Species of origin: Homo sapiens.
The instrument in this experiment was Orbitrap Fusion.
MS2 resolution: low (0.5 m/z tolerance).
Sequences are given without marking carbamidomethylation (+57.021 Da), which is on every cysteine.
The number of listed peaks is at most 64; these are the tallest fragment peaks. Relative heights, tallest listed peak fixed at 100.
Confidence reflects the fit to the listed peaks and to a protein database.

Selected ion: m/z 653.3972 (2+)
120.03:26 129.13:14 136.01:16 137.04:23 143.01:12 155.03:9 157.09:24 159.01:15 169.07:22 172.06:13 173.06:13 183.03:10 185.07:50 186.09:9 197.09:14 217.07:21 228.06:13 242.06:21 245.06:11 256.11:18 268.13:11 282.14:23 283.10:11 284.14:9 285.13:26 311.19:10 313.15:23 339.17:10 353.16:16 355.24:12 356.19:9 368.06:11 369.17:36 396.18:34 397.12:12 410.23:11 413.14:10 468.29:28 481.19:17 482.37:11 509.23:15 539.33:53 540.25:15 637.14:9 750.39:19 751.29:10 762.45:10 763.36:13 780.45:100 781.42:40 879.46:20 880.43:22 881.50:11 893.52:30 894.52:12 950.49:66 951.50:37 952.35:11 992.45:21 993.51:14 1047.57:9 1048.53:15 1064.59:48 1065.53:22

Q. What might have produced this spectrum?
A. AGLNGLQLAVLAR(+10.01)
Confidence: 99%

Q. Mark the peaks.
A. 185.07 -> y1; 256.11 -> y2; 369.17 -> y3; 468.29 -> y4; 539.33 -> y5; 780.45 -> y7; 893.52 -> y8; 950.49 -> y9; 1064.59 -> y10; 129.13 -> b2; 242.06 -> b3; 356.19 -> b4; 413.14 -> b5; 1047.57 -> y10-NH3; 339.17 -> b4-NH3; 396.18 -> b5-NH3; 509.23 -> b6-NH3; 750.39 -> b8-NH3; 397.12 -> b5-NH3 isotope; 540.25 -> y5 isotope; 751.29 -> b8-NH3 isotope; 781.42 -> y7 isotope; 894.52 -> y8 isotope; 951.50 -> y9 isotope; 1065.53 -> y10 isotope